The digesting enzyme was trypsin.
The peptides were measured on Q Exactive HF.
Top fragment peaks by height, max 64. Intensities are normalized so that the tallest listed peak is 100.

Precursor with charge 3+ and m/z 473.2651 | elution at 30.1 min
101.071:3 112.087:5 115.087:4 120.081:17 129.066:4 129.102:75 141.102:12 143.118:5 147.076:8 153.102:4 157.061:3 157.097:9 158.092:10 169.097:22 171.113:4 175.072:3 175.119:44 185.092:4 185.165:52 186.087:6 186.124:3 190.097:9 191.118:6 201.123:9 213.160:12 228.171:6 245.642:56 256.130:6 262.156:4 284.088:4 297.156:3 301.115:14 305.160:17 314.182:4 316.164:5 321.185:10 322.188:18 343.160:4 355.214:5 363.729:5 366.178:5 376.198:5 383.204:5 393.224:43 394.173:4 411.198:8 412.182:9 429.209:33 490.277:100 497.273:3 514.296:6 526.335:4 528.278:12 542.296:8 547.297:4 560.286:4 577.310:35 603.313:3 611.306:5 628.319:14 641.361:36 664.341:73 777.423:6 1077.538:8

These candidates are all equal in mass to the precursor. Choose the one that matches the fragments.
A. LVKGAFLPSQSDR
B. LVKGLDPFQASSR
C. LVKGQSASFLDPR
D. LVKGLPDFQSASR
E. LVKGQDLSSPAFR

The answer is E.

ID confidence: very strong, 99%
Assigned peaks: imm(Q) (101.07), imm(R-NH3) (112.09), imm(F) (120.08), int. PA-CO (141.10), int. SS-CO (147.08), int. SS-H2O (157.06), int. SP-CO (157.10), y1-NH3 (158.09), int. PA (169.10), int. SS (175.07), y1 (175.12), int. SP (185.09), a2 (185.17), int. GQ (186.09), int. KG (186.12), int. LS (201.12), b2 (213.16), int. VK (228.17), y4++ (245.64), int. SPA (256.13), int. GQD (301.12), y2-NH3 (305.16), int. KGQ (314.18), int. PAF (316.16), b6++ (321.19), y2 (322.19), int. SSPA (343.16), y3-NH3 (376.20), y3 (393.22), int. KGQD (429.21), y4 (490.28), b5 (526.34), y5-NH3 (560.29), y5 (577.31), y11++ (603.31), b6 (641.36), y6 (664.34), y7 (777.42), y10 (1077.54)